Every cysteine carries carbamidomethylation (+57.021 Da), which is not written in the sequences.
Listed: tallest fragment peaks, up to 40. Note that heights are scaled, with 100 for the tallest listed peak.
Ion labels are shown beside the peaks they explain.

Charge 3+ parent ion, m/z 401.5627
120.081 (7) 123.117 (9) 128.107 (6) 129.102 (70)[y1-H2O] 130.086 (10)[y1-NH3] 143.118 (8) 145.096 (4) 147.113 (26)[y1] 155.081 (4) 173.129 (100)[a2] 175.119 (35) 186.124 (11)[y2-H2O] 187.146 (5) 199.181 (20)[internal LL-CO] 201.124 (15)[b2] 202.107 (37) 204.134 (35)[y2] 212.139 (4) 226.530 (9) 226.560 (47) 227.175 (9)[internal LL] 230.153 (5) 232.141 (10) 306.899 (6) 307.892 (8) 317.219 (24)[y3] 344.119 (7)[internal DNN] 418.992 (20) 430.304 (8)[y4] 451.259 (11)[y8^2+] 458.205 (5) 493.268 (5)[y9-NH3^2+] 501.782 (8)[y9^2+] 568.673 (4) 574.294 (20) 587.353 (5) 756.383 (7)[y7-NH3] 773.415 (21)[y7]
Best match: SLTKDNNLLGK
Probability: 99%
Modifications: none | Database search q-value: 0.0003 | Precursor neutral mass: 1201.666 Da | Order taken from the database: S1-L2, D5-N7

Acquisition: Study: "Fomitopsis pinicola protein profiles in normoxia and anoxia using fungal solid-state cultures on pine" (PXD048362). Source organism: Fomitopsis pinicola. Digestion: trypsin. For these measurements the instrument was Orbitrap Exploris 480.